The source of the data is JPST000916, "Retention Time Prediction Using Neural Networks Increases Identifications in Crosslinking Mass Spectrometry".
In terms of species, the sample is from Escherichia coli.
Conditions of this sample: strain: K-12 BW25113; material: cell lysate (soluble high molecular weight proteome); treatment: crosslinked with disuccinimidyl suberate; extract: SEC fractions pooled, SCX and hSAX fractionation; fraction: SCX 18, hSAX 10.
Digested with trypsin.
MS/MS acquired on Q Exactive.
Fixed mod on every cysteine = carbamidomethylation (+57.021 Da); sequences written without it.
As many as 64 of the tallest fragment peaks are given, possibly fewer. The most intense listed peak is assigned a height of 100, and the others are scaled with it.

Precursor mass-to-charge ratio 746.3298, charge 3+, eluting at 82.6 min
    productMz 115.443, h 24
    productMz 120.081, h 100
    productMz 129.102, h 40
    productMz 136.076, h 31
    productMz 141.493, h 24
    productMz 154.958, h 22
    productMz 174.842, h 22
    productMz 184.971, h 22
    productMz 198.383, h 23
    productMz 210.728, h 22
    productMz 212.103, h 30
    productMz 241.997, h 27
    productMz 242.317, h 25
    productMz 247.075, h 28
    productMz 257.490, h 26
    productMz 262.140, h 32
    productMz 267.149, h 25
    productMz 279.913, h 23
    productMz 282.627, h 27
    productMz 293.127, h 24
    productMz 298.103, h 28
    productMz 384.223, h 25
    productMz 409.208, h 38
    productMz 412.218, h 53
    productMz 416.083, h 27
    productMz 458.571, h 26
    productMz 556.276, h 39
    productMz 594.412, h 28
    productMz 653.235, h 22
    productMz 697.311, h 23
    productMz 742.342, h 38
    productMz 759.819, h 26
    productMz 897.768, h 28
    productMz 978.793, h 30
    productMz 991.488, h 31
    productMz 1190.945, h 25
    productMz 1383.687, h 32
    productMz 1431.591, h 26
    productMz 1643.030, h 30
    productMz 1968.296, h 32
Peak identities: 262.14 y2+ +DK | 409.21 y3+ +F | 556.28 y4+ +F | 742.34 y6+ +DA | 412.22 b4+ | 991.49 b9+ | 129.10 y1-H2O+ | 384.22 a4+ | 120.08 F immonium
Interpretation: SPNIFFADVMDEEDAFFDK (confidence 90%)
Molecular formula: C102H141N21O34S; Error: +0.2 ppm; Share of listed intensity explained: 33%; Bond coverage: 6 of 18; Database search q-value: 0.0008; Protein: Aldehyde dehydrogenase B (aldB, P37685); Organism: Escherichia coli; Order not fixed by the main ion series: S1-I4, F5-V9, M10-E13, D14-A15, D18-K19